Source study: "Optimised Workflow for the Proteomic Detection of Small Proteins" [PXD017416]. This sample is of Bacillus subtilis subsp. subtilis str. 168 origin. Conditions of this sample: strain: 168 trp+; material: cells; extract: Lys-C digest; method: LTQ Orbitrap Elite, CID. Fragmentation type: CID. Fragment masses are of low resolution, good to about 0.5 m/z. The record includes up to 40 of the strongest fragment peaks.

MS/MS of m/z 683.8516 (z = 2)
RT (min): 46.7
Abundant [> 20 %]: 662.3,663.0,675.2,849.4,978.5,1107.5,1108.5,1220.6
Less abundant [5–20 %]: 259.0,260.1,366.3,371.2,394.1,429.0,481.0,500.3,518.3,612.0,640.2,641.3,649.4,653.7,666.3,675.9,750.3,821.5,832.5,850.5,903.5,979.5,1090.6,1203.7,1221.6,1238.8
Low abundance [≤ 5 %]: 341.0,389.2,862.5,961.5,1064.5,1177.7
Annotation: 260.1 (y(2)); 371.2 (y(3)-H2O); 389.2 (y(3)); 500.3 (y(4)-H2O); 518.3 (y(4)); 612.0 (y(10)++); 649.4 (b(5)); 675.2 (prec-H2O++); 750.3 (b(6)); 821.5 (a(7)); 849.4 (b(7)); 850.5 (b(7) isotope); 903.5 (y(8)); 961.5 (b(8)-NH3); 978.5 (b(8)); 979.5 (b(8) isotope); 1090.6 (b(9)-NH3); 1107.5 (b(9)); 1108.5 (b(9) isotope); 1203.7 (b(10)-NH3); 1220.6 (b(10)); 1221.6 (b(10) isotope)
Proposed peptide: (carb)-TYRANTVEELK
How sure: good, 90%
Molecular formula: C58H95N17O21
Mass error: -0.1 ppm
Explained intensity: 61%
Backbone bonds with an ion: 8 of 10
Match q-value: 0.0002
Protein's organism: Bacillus subtilis
Observed mass: 1365.689 Da